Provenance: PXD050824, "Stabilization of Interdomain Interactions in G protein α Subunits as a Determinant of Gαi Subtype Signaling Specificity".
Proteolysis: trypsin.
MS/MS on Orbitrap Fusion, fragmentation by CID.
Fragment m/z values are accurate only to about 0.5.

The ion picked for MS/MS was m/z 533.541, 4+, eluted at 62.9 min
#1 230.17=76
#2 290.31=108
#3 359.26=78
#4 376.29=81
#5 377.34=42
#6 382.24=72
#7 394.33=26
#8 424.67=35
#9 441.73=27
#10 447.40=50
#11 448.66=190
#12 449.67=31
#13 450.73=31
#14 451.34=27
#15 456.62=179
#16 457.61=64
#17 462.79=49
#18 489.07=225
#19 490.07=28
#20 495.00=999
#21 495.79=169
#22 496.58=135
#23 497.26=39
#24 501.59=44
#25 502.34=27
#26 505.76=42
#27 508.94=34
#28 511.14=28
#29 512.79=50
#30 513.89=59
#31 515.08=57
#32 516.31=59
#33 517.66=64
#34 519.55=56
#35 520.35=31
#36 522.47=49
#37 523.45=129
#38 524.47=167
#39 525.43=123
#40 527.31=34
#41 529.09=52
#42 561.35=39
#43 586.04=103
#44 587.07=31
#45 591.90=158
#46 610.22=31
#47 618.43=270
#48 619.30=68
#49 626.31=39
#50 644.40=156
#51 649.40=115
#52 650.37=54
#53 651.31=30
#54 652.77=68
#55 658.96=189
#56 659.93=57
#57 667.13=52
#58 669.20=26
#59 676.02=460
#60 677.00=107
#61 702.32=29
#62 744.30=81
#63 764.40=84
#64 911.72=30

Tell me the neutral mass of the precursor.
2130.135 Da = 4 × (m/z − 1.00728).

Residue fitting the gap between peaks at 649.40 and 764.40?
It works out to 115.00, which fits aspartate (D) (residue mass 115.03).

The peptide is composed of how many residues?
The peptide is 12 residues long.

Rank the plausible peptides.
[+229.1629]-EPTSHDNK[+229.1629]DIC[+57.0215]K[+229.1629]
Confidence in the match: confident

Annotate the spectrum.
{"376.29": "y1", "448.66": "b6^2+", "456.62": "b8^3+", "495.00": "b9^3+", "505.76": "b7^2+", "591.90": "y11^3+", "618.43": "y6^2+", "644.40": "b4", "649.40": "y3", "650.37": "y3 M+1", "676.02": "y7^2+", "744.30": "y8^2+", "764.40": "y4"}